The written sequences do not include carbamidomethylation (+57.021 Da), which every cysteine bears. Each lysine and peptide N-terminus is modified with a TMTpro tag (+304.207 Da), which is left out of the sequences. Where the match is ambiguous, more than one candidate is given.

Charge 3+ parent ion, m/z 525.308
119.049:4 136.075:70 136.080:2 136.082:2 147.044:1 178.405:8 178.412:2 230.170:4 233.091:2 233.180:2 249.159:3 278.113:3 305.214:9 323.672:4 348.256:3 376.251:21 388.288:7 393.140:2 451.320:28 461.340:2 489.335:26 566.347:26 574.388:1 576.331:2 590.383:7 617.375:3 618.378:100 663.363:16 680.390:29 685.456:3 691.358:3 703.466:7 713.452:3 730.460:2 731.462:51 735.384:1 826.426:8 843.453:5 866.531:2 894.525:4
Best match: AIELYNDK
Confidence in the match: 99%
Alternative assignments: none close
Modified residues: only the fixed ones | Molecular formula: C59[13C]14H118N12[15N]4O21 | Calculated monoisotopic mass: 1572.9009 Da | Intensity explained: 88% | Bond coverage: 7 of 7 | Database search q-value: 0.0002 | Source protein: Ubiquitin thioesterase otulin (OTULIN, Q96BN8) | Protein positions: 240-247 | Taxon: Homo sapiens | Order taken from the database: none
Peak assignments:
ion	m/z
b(3)	618.378
imm Y	136.075
b(4)	731.462
y(3)	680.390
y(1)	451.320
y(2)	566.347
b(2)	489.335
b(1)	376.251
y(3)-NH3	663.363
whole tag	305.214
y(4)-NH3	826.426
a(4)	703.466
a(3)	590.383
y(4)	843.453
b(5)	894.525
YN internal	278.113
b(4)-H2O	713.452
a(1)	348.256
a(2)	461.340
YND internal	393.140
a(5)	866.531

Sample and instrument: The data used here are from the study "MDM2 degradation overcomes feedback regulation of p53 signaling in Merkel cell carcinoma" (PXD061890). Taxonomy: Homo sapiens. The protease used was trypsin. The peptide ions were fragmented by HCD; the mass spectrometer was Orbitrap Fusion Lumos.